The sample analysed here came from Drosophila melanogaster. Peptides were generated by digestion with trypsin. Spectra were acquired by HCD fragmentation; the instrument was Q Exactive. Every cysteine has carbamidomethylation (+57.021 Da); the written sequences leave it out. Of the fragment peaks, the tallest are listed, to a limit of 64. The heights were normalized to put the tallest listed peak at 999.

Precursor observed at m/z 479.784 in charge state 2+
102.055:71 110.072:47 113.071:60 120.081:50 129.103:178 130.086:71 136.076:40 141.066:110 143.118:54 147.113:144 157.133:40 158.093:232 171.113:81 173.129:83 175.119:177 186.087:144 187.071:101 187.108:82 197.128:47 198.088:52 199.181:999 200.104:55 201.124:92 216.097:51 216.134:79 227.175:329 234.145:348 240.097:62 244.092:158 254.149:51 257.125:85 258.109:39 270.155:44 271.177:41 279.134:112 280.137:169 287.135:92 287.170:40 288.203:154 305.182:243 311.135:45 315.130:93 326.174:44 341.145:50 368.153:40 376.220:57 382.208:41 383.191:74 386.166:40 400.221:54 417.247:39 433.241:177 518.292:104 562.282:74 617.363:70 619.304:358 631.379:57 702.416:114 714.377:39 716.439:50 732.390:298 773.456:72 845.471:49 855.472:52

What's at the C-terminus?
K = lysine.

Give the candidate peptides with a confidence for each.
LLLGEGAASK (very strong)

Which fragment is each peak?
102.055 immonium E, 129.103 y1-18, 130.086 y1-17, 143.118 int(LG-28), 147.113 y1, 171.113 int(LG), 187.071 int(GE), 199.181 a2, 200.104 int(GAA), 216.134 y2-18, 227.175 b2, 234.145 y2, 240.097 int(EGA-18), 244.092 int(GEG), 258.109 int(EGA), 287.135 int(GAAS), 287.170 y3-18, 305.182 y3, 315.130 int(GEGA), 376.220 y4, 433.241 y5, 562.282 y6, 619.304 y7, 714.377 y8-18, 732.390 y8, 845.471 y9

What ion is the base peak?
m/z 199.181 represents a2, namely the first 2 residues (LL), charge 1+, minus CO.

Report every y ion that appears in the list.
y1, y2, y3, y4, y5, y6, y7, y8 and y9.